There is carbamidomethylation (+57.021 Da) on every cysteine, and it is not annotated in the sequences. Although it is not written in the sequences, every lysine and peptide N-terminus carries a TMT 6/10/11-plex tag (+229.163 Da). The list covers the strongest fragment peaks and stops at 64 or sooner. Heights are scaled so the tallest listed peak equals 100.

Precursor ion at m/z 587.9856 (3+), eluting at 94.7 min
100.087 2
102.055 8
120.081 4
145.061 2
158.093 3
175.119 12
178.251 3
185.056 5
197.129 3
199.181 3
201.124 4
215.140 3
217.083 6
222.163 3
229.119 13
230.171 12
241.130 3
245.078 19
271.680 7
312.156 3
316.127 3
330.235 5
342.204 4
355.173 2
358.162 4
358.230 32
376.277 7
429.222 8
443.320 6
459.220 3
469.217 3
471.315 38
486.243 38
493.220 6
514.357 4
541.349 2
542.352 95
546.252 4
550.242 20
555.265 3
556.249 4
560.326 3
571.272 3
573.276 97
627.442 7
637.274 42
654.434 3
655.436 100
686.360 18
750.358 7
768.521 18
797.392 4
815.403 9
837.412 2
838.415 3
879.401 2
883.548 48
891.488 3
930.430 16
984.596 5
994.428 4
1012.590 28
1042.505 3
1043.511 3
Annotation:
m/z 175.119: y1
m/z 493.220: y4
m/z 550.242: y5
m/z 637.274: y6
m/z 750.358: y7
m/z 879.401: y8
m/z 994.428: y9
m/z 358.230: b1
m/z 471.315: b2
m/z 542.352: b3
m/z 655.436: b4
m/z 768.521: b5
m/z 883.548: b6
m/z 1012.590: b7
m/z 158.093: y1-NH3
m/z 429.222: y4-CH4SO
m/z 486.243: y5-CH4SO
m/z 573.276: y6-CH4SO
m/z 686.360: y7-CH4SO
m/z 815.403: y8-CH4SO
m/z 930.430: y9-CH4SO
m/z 1043.511: y10-CH4SO
m/z 330.235: a1
m/z 443.320: a2
m/z 514.357: a3
m/z 627.442: a4
m/z 984.596: a7
m/z 145.061: internal SG
m/z 201.124: internal IS
m/z 217.083: internal DE-CO
m/z 229.119: internal ID
m/z 245.078: internal DE
m/z 316.127: internal SGGN
m/z 342.204: internal LID
m/z 358.162: internal IDE
m/z 102.055: Imm-E
m/z 230.171: tag ion
Proposed sequence: QIALIDEISGGNM[Oxidation]R - 0.99
Monoisotopic mass: 1760.9294 Da | Precursor mass error: +3.2 ppm | Cleavages seen: 11 of 13 | Protein: phosphoribosylaminoimidazolesuccinocarboxamide synthase (Dhaf_0799, B8FWX6) | Residues: 195-208 | Organism: Desulfitobacterium hafniense | Measured neutral mass: 1760.935 Da | Order not shown by the fragments: G11-M13

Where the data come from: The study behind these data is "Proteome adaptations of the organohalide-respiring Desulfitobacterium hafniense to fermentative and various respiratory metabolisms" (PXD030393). Sample source (organism): Desulfitobacterium hafniense DCB-2. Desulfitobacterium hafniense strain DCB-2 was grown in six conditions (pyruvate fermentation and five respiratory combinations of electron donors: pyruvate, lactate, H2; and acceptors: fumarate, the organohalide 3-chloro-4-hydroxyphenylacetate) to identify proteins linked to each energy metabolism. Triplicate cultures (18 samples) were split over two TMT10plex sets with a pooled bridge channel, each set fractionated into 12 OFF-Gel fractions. Recorded for this sample: strain: DCB-2; material: cells; extract: OFF-Gel peptide fraction; fraction: 01. Digested with trypsin. Spectra were acquired by HCD fragmentation; the instrument was Orbitrap Fusion Lumos.